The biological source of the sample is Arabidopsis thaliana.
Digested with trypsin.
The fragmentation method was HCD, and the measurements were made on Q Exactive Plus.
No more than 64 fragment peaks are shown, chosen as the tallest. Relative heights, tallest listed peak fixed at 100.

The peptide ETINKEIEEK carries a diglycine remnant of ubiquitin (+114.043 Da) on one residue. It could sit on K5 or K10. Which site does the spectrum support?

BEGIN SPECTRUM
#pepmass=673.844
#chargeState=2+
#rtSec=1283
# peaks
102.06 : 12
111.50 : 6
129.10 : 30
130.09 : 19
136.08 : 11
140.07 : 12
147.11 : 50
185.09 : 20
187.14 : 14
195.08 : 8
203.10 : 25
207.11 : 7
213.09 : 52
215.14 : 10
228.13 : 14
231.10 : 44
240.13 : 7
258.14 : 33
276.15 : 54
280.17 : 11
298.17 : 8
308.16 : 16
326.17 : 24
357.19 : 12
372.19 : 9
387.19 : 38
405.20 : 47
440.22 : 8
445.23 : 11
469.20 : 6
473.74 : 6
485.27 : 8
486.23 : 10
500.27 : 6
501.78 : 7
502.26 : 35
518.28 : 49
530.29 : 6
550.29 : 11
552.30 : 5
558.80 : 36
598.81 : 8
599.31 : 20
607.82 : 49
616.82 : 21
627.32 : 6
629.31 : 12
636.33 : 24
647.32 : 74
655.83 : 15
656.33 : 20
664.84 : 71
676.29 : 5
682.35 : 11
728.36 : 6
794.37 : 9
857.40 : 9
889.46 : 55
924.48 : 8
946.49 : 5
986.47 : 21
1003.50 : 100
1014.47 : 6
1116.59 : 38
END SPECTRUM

Checked against y1 at 147.11, y2 at 276.15 and y5 at 647.32: K5 fits, no fit for K10. K5 carries the modification: ETINK[+114.0429]EIEEK.

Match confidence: 0.99
Ion assignments:
  102.06 a1
  129.10 y1-H2O
  130.09 y1-NH3
  147.11 y1
  187.14 int. TI-CO
  203.10 a2
  213.09 b2-H2O
  215.14 int. TI
  228.13 int. IN
  231.10 b2
  258.14 y2-H2O
  276.15 y2
  326.17 b3-H2O
  357.19 int. NK[+114.0429]
  372.19 int. K[+114.0429]E
  387.19 y3-H2O
  405.20 y3
  440.22 b4-H2O
  445.23 y6^2+
  485.27 int. K[+114.0429]EI
  486.23 int. NK[+114.0429]E
  500.27 y4-H2O
  502.26 y7^2+
  518.28 y4
  550.29 y8-NH3^2+
  558.80 y8^2+
  599.31 int. INK[+114.0429]E
  629.31 y5-H2O
  647.32 y5
  664.84 p-H2O^2+
  682.35 b5-H2O
  889.46 y6
  924.48 b7-H2O
  986.47 y7-NH3
  1003.50 y7
  1116.59 y8